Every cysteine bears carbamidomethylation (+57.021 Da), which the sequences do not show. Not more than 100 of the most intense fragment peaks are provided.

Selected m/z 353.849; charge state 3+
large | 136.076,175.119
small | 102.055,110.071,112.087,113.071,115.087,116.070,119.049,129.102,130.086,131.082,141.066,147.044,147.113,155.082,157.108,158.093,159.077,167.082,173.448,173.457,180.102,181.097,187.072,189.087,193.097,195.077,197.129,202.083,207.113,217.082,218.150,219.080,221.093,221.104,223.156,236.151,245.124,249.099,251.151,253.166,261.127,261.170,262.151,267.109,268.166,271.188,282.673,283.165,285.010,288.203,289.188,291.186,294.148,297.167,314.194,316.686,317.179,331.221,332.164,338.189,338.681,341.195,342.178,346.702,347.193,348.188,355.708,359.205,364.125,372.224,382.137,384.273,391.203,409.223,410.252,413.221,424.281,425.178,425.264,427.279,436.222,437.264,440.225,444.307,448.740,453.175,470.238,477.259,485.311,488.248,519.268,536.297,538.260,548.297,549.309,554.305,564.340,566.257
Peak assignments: 175.119 is y1 +R; 331.221 is y2 +R; 444.307 is y3 +I; 291.186 is y4++ +H; 355.708 is y5++ +E; 413.221 is y6++ +D; 448.740 is y7++ +A; 157.108 is y1-H2O; 158.093 is y1-NH3; 314.194 is y2-NH3; 427.279 is y3-NH3; 564.340 is y4-NH3; 282.673 is y4-NH3++; 346.702 is y5-H2O++; 347.193 is y5-NH3++; 440.225 is y7-NH3++; 207.113 is a2; 159.077 is int. AD-CO; 187.072 is int. AD; 223.156 is int. HI-CO; 249.099 is int. EH-H2O; 251.151 is int. HI; 267.109 is int. EH; 364.125 is int. DEH-H2O; 382.137 is int. DEH; 453.175 is int. ADEH; 536.297 is int. EHIR; 102.055 is immonium E; 110.071 is immonium H; 112.087 is immonium R-NH3; 136.076 is immonium Y
Peptide call: YADEHIRR
Probability correct: 0.99
Competing matches: -
PTMs: none | Elemental formula: C45H70N16O14 | Monoisotopic mass: 1058.5257 Da | Bonds covered: 7 of 7 | Organism: Fusobacterium nucleatum | Measured neutral mass: 1058.525 Da

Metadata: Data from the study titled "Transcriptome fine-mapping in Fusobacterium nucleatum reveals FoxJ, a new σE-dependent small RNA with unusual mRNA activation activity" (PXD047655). Sampled organism(s): Fusobacterium nucleatum subsp. nucleatum ATCC 23726. Conditions of this sample: strain: ATCC 23726; material: cells; genome: NZ_CP028109.1. The protease here was trypsin. MS/MS on Orbitrap Fusion, fragmentation by HCD.